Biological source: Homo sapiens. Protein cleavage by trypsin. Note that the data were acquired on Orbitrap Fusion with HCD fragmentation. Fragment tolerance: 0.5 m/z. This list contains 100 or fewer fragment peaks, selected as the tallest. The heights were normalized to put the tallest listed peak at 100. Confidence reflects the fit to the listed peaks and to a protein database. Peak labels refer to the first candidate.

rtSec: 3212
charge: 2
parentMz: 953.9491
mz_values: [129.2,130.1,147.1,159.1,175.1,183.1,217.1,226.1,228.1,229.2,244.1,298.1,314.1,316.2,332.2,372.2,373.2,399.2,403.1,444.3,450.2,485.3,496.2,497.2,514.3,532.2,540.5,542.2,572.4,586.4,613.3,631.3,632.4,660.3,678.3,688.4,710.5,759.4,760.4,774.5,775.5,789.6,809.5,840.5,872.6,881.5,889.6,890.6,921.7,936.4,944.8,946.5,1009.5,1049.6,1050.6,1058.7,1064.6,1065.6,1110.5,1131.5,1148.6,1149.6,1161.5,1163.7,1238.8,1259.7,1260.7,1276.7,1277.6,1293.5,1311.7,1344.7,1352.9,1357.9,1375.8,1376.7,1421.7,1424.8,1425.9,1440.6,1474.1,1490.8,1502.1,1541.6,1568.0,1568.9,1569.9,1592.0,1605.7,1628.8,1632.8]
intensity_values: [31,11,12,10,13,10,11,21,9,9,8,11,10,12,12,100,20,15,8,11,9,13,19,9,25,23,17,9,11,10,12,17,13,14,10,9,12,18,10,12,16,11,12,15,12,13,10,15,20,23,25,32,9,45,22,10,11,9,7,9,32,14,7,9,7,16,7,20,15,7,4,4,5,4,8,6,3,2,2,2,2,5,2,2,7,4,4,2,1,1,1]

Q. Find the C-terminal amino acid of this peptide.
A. Lysine (K)

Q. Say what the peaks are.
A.
147.1,y1
372.2,y3
485.3,y4
572.4,y5
946.5,y8
1049.6,y9
1148.6,y10
1276.7,y11
1375.8,y12
688.4,y12(2+)
1490.8,y13
1592.0,y14
889.6,y16(2+)
316.2,b3
532.2,b5
631.3,b6
759.4,b7
1632.8,b15
129.2,y1-18
1131.5,y10-17
1259.7,y11-17
1357.9,y12-18
183.1,b2-18
298.1,b3-18
399.2,b4-18
613.3,b6-18
840.5,b8-18
373.2,y3+i
760.4,b7+i
1050.6,y9+i
1149.6,y10+i
1260.7,y11-17+i
1277.6,y11+i
1376.7,y12+i

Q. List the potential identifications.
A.
  EADTDVQVCPNYSIPQK | almost certain

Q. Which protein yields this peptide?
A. tRNA (guanine(27)-N(2))-dimethyltransferase (TRMT1L, Q7Z2T5), residues 231 to 247.

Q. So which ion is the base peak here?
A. The peak at m/z 372.2 is assigned to y3, which represents the last 3 residues (PQK), charge 1+.